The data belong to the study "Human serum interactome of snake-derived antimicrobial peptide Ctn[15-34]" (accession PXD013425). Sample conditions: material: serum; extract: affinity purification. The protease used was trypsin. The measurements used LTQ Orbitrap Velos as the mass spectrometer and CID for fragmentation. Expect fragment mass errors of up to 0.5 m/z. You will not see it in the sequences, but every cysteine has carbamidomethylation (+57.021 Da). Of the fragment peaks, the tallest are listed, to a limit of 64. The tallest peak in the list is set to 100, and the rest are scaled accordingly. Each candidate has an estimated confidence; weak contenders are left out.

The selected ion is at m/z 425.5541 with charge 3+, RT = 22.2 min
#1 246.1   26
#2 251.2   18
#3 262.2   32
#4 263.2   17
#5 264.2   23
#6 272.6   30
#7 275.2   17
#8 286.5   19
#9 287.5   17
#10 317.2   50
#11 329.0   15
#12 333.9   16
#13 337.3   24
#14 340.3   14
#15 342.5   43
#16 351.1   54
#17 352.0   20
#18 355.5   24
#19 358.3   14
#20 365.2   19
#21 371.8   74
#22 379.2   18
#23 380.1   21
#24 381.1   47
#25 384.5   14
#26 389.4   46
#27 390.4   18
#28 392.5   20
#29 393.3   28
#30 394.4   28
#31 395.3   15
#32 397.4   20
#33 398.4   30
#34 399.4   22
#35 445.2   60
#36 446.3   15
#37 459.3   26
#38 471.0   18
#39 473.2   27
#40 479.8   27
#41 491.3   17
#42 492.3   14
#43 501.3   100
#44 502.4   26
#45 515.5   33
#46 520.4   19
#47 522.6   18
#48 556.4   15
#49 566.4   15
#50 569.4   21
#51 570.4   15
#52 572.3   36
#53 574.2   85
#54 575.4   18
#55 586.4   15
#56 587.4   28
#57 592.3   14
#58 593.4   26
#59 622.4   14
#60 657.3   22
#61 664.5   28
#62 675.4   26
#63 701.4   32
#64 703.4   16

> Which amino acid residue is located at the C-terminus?
The residue is arginine (R).

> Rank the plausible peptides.
1. SRSQLEEQAAR | high, 99%

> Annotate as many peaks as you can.
574.2 [y(5)], 445.2 [y(4)], 351.1 [b(6)²⁺], 317.2 [y(3)], 572.3 [b(5)], 515.5 [b(9)²⁺], 701.4 [b(6)], 479.8 [b(8)²⁺], 246.1 [y(2)], 459.3 [b(4)], 575.4 [y(5)+i], 703.4 [y(6)], 446.3 [y(4)+i]

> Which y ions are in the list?
y2, y3, y4, y5 and y6.